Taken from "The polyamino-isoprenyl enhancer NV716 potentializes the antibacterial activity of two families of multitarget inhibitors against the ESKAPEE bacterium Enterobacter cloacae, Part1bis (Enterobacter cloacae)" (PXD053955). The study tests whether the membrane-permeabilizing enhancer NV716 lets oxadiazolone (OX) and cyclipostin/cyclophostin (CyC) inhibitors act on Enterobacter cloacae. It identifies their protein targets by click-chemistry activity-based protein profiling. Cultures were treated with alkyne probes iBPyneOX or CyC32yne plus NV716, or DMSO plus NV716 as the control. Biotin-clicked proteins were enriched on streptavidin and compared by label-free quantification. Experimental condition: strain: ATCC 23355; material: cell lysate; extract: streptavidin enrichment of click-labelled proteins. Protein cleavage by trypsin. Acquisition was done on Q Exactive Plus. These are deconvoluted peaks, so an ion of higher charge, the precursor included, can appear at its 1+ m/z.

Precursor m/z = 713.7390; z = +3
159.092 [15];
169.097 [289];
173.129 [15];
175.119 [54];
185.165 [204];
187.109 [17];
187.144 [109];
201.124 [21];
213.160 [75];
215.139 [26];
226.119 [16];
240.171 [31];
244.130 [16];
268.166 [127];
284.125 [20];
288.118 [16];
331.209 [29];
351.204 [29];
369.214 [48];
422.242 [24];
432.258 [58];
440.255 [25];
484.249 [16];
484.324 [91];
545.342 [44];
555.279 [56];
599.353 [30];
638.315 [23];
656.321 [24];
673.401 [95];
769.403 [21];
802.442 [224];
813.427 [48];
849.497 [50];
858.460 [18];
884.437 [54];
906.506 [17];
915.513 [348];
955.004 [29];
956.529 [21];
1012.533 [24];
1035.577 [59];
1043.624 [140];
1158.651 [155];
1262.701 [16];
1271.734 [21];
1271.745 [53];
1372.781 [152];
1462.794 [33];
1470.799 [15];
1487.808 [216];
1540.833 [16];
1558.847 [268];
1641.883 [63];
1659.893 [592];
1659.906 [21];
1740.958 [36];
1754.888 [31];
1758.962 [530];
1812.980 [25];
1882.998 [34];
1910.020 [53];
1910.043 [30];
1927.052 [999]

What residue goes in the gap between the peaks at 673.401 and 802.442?
The peaks are 129.041 apart, matching glutamate (E) with residue mass 129.043.

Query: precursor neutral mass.
Take the m/z, subtract 1.00728, multiply what remains by 3, and you get 2138.195 Da.

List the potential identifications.
IVPAVTADTLDKIEQLTGVR
Match probability: 99%
Competing matches: nothing close

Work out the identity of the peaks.
175.119 [y1] | 331.209 [y3] | 432.258 [y4] | 545.342 [y5] | 673.401 [y6] | 802.442 [y7] | 1043.624 [y9] | 1158.651 [y10] | 1271.734 [y11] | 1372.781 [y12] | 1487.808 [y13] | 1558.847 [y14] | 1659.893 [y15] | 1758.962 [y16] | 1927.052 [y18] | 213.160 [b2] | 1540.833 [y14-H2O] | 1641.883 [y15-H2O] | 1740.958 [y16-H2O] | 1812.980 [y17-NH3] | 906.506 [y17-H2O²⁺] | 1910.020 [y18-NH3] | 185.165 [a2] | 169.097 [PA internal] | 173.129 [VT-CO internal] | 187.144 [TL-CO internal] | 201.124 [VT internal] | 215.139 [TL internal] | 244.130 [DK internal] | 268.166 [VPA internal] | 288.118 [TAD internal] | 369.214 [PAVT internal] | 555.279 [PAVTAD internal]